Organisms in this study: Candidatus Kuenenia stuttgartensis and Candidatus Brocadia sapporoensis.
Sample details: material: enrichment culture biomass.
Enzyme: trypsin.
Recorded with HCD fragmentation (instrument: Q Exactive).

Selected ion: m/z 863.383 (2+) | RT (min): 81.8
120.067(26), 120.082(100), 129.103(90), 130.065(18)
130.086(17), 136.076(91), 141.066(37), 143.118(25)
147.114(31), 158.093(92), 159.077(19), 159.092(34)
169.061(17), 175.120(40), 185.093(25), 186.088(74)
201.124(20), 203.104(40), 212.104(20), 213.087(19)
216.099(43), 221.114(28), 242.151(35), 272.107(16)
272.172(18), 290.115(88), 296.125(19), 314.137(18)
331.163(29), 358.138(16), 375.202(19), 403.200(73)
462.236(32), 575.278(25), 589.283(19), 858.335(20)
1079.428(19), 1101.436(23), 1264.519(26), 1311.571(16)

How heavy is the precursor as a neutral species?
The m/z less the proton mass (1.00728), all multiplied by 2, is 1724.751 Da.

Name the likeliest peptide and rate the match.
NAGDFDTHWGYLQTT (0.99)

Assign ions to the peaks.
m/z 120.067: y1+
m/z 120.082: Imm-F
m/z 136.076: Imm-Y
m/z 158.093: a2+
m/z 159.092: Imm-W
m/z 169.061: b2-NH3+
m/z 186.088: b2+
m/z 203.104: y2-H2O+
m/z 221.114: y2+
m/z 242.151: internal-LQ
m/z 331.163: y3-H2O+
m/z 358.138: b4+
m/z 462.236: internal-GYLQ
m/z 858.335: b8+
m/z 1101.436: b10+
m/z 1264.519: b11+